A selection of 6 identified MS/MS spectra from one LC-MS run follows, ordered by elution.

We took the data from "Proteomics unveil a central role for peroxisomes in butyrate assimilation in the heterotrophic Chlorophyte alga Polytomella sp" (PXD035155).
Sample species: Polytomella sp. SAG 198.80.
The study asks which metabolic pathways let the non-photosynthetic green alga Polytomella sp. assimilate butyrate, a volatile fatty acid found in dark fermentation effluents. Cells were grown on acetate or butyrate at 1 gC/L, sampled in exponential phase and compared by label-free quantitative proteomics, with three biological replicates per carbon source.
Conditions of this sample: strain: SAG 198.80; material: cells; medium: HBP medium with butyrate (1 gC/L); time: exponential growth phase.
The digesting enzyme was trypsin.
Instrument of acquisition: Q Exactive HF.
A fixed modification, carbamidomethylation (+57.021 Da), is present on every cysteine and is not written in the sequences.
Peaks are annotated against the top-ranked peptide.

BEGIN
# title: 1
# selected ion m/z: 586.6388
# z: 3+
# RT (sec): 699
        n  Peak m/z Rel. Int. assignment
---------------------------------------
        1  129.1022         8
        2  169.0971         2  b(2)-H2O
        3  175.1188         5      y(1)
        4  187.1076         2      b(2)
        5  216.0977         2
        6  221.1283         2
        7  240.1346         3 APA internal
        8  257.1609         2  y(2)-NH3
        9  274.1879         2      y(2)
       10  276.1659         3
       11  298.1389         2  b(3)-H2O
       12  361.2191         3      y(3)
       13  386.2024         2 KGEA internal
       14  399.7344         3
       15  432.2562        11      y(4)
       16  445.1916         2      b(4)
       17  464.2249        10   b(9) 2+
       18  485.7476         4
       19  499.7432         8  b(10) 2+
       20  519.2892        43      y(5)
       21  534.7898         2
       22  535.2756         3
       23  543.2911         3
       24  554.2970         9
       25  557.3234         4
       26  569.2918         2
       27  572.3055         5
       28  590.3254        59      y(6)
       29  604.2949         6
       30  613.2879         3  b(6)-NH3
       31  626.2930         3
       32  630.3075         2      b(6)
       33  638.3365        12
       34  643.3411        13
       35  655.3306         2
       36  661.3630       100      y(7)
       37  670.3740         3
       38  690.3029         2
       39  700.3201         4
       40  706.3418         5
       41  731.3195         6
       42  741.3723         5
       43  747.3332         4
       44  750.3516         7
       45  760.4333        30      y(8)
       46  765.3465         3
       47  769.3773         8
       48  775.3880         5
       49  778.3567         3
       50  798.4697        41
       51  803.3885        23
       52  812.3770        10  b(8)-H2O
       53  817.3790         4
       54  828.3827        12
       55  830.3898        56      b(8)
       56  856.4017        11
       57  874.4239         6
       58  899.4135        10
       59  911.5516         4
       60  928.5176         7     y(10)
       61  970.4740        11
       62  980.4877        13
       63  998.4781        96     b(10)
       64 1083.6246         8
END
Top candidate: VSEEKGEAPAVAASASVR (prob. 99%)
Modified residues: none | Elemental formula: C73H124N22O28 | Error: -0.6 ppm | Intensity explained: 62% | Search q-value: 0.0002 | Observed mass: 1756.895 Da

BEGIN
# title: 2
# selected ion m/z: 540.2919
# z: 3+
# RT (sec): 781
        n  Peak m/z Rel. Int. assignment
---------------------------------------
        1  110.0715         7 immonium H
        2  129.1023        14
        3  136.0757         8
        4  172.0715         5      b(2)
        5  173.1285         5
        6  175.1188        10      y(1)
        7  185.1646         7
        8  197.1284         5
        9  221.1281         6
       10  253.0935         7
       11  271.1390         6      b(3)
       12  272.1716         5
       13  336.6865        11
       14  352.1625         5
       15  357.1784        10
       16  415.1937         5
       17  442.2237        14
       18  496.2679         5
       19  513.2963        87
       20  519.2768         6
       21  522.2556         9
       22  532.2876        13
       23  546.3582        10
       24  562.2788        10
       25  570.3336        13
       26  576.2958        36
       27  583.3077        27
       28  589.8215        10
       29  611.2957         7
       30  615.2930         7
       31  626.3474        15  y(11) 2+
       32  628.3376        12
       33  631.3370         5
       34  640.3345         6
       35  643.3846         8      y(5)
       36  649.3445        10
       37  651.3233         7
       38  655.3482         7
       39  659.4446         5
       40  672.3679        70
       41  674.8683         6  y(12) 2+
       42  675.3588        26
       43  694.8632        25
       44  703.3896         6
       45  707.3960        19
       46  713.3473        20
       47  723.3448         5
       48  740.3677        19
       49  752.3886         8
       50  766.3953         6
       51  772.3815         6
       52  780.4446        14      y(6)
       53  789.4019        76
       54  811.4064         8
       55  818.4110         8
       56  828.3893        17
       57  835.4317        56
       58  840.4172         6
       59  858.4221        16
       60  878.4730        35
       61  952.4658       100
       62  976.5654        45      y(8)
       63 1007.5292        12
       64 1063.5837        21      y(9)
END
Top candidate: NGVPTSSPVHQQLVR (prob. 90%)
Modified residues: none | Elemental formula: C69H115N23O22 | Error: -3.0 ppm | Intensity explained: 13% | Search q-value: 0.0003 | Observed mass: 1617.854 Da

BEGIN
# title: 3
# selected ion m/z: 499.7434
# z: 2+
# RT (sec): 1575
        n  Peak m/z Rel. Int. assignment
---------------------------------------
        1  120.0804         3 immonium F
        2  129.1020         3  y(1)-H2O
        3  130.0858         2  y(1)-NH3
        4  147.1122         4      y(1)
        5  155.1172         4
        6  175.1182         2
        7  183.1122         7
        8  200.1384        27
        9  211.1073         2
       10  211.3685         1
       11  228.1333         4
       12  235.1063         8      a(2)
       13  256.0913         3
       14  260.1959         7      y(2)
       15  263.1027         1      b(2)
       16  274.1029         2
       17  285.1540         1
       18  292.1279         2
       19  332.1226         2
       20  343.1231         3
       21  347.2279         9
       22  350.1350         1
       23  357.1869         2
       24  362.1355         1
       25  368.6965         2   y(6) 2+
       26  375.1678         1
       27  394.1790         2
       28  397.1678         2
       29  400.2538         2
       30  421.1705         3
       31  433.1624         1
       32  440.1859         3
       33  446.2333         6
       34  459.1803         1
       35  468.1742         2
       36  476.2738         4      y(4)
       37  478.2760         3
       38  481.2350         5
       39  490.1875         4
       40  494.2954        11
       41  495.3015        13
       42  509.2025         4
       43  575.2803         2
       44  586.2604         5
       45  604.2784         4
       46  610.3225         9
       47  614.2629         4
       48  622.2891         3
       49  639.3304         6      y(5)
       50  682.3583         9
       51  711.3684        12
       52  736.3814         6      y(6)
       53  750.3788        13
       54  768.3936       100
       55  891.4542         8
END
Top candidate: DFPYSEIK (prob. 90%)
Modified residues: none | Elemental formula: C47H67N9O15 | Error: -3.4 ppm | Intensity explained: 13% | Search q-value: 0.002 | Observed mass: 997.472 Da

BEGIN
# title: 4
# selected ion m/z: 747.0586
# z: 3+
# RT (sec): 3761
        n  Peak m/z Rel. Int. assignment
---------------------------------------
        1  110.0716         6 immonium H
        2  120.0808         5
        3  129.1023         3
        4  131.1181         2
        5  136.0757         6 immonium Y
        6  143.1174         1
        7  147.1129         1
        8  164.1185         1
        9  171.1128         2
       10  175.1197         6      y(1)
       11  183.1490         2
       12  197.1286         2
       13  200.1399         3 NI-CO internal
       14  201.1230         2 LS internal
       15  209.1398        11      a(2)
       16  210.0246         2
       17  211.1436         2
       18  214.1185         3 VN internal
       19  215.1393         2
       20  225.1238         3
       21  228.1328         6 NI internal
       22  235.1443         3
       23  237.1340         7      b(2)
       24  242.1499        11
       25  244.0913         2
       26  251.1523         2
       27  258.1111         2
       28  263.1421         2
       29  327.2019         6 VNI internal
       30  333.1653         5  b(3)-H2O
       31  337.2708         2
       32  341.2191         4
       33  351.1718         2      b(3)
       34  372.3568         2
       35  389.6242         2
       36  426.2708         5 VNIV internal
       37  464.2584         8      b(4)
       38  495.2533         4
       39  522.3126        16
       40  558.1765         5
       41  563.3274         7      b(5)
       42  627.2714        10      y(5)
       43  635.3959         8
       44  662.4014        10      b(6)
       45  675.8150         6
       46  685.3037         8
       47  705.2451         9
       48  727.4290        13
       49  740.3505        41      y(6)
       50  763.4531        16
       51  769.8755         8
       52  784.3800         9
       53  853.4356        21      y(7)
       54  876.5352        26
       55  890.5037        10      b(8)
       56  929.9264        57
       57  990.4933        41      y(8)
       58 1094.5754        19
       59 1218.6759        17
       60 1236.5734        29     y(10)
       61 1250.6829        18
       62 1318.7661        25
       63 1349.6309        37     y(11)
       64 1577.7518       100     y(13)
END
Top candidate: HVNIVVVELMDHLLSSYDR (prob. 99%)
Modified residues: none | Elemental formula: C99H159N27O30S | Error: +3.2 ppm | Intensity explained: 54% | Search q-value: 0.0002 | Observed mass: 2238.154 Da

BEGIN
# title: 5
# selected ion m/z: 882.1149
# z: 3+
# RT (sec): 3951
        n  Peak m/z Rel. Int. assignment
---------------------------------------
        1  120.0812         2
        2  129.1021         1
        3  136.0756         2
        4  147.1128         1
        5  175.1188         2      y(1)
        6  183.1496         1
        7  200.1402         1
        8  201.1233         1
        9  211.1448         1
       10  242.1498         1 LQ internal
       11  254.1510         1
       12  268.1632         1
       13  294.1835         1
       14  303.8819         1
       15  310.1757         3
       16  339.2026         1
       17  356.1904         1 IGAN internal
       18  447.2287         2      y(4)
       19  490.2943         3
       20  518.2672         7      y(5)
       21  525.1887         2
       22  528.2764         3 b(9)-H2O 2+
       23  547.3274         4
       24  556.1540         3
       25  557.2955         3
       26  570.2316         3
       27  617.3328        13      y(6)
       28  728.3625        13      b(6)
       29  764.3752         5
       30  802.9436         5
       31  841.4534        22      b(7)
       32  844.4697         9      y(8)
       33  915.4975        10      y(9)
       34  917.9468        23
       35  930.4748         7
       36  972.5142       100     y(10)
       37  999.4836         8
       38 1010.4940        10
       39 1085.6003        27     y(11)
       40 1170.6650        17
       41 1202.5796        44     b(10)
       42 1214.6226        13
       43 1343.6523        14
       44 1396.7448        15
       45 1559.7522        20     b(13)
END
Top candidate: NRDTLQIMTEVEEIGANIVANASR (prob. 90%)
Modified residues: none | Elemental formula: C109H186N34O40S | Error: -2.2 ppm | Intensity explained: 64% | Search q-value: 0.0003 | Observed mass: 2643.323 Da

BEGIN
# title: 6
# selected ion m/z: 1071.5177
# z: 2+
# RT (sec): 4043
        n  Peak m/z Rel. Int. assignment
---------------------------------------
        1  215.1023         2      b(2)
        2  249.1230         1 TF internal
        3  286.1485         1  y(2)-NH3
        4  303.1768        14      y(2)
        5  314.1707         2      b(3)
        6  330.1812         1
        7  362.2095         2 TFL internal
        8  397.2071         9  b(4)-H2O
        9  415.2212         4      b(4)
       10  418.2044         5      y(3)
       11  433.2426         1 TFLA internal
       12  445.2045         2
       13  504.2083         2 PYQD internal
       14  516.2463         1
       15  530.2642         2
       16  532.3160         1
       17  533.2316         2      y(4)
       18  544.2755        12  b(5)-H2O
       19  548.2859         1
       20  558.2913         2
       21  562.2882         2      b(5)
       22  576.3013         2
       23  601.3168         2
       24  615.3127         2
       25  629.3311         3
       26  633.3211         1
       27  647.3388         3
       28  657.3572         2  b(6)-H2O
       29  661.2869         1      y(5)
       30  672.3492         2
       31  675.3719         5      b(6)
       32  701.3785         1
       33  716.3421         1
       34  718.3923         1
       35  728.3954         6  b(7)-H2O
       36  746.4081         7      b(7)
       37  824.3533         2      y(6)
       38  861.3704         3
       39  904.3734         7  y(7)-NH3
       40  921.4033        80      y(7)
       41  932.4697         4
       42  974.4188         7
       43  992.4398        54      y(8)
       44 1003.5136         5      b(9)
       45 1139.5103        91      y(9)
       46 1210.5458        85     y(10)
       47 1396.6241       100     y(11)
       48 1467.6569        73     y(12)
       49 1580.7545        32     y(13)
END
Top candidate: DVVTFLAWAFAPYQDDQR (prob. 99%)
Modified residues: none | Elemental formula: C100H140N24O29 | Error: -0.4 ppm | Intensity explained: 93% | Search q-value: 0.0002 | Observed mass: 2141.021 Da